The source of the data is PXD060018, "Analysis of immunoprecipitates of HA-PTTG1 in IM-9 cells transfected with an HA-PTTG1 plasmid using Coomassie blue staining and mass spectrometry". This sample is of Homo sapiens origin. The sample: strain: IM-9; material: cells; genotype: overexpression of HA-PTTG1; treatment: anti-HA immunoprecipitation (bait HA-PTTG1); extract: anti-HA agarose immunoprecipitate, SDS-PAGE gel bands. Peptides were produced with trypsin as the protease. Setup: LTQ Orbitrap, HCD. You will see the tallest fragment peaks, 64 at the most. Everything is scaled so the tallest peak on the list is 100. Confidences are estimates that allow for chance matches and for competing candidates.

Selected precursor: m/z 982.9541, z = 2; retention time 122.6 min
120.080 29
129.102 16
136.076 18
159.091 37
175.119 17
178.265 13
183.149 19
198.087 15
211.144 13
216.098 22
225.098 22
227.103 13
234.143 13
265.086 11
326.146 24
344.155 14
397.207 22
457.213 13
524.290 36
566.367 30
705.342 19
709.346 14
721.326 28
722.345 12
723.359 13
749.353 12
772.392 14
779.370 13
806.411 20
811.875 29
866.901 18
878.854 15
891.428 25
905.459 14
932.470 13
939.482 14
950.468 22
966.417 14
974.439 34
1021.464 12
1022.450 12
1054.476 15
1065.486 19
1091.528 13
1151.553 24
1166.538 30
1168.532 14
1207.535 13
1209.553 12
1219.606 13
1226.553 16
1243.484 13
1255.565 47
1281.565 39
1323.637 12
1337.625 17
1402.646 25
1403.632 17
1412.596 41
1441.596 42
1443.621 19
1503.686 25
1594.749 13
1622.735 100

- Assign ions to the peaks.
  * 175.119 = y1 +R
* 705.342 = y5
* 891.428 = y6 +W
* 1054.476 = y7 +Y
* 1168.532 = y8 +N
* 1255.565 = y9 +S
* 1402.646 = y10 +F
* 1503.686 = y11 +T
* 779.370 = b8-H2O
* 974.439 = precursor-NH3++
* 198.087 = internal ASG-H2O
* 216.098 = internal ASG
* 120.080 = F immonium
* 136.076 = Y immonium
* 159.091 = W immonium

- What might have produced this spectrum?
  VASGFTFSNYWMNWVR, probability 0.99

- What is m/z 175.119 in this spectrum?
  The signal at m/z 175.119 corresponds to y1, namely the last residue (R), charge 1+.

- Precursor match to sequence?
  The calculated m/z comes out at 982.9592, for an error of -5.2 ppm.

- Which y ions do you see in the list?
  y1, y5, y6, y7, y8, y9, y10 and y11.

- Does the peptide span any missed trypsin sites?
  Missed sites: 0.